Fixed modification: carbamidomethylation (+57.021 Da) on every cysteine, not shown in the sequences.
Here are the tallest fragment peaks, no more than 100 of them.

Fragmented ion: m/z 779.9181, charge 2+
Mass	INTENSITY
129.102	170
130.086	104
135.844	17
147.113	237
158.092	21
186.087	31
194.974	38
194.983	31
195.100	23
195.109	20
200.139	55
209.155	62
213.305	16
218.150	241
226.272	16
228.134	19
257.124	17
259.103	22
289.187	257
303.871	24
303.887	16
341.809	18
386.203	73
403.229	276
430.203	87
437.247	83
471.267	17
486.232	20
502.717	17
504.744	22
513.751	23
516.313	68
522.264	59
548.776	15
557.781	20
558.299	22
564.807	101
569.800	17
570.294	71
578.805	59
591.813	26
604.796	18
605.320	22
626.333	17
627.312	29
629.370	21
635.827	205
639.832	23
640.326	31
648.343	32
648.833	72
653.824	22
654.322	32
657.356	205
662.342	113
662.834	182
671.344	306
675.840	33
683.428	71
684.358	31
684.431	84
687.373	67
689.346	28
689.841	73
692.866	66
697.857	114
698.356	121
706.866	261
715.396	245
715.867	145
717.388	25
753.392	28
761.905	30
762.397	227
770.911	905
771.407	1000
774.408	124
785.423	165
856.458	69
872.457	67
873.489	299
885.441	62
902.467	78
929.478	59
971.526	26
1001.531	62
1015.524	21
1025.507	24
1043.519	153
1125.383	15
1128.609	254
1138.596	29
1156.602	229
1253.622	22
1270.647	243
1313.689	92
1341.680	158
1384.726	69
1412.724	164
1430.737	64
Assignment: ESGRKVQSGNINAAK
Probability correct: 0.99
Alternatives: none close
Modifications: none
Theoretical neutral mass: 1557.8223 Da
Cleavages seen: 12 of 14
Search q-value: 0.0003
Taxon: Homo sapiens
Residues the ladder does not order: S2-R4
Fragment assignments: 129.102 [y1-H2O+] | 130.086 [y1-NH3+] | 147.113 [y1+] | 158.092 [int(NA-CO)] | 186.087 [int(NA)] | 200.139 [y2-H2O+] | 218.150 [y2+] | 228.134 [int(VQ)] | 257.124 [int(NAA)] | 259.103 [int(SGN)] | 289.187 [y3+] | 386.203 [y4-NH3+] | 403.229 [y4+] | 430.203 [b4+] | 513.751 [b10-NH3++] | 516.313 [y5+] | 522.264 [b10++] | 558.299 [b5+] | 569.800 [b11-H2O++] | 570.294 [b11-NH3++] | 578.805 [b11++] | 627.312 [b12-NH3++] | 635.827 [b12++] | 662.342 [b13-H2O++] | 662.834 [b13-NH3++] | 671.344 [b13++] | 687.373 [y7+] | 697.857 [b14-H2O++] | 698.356 [b14-NH3++] | 706.866 [b14++] | 715.396 [y14++] | 770.911 [p-H2O++] | 771.407 [p-NH3++] | 774.408 [y8+] | 785.423 [b7+] | 872.457 [b8+] | 885.441 [y9-NH3+] | 902.467 [y9+] | 929.478 [b9+] | 1001.531 [y10+] | 1015.524 [a10+] | 1025.507 [b10-H2O+] | 1043.519 [b10+] | 1128.609 [a11+] | 1138.596 [b11-H2O+] | 1156.602 [b11+] | 1253.622 [b12-NH3+] | 1270.647 [b12+] | 1313.689 [a13+] | 1341.680 [b13+] | 1384.726 [a14+] | 1412.724 [b14+]

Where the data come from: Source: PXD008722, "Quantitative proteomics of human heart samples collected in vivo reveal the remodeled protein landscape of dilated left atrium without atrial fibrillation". The analysed material came from Homo sapiens. Experimental condition: material: right atrium biopsy; clinical group: mitral valve regurgitation; fraction: 11. The peptides come from proteins digested with trypsin. Fragmentation was carried out by HCD, with Q Exactive as the instrument.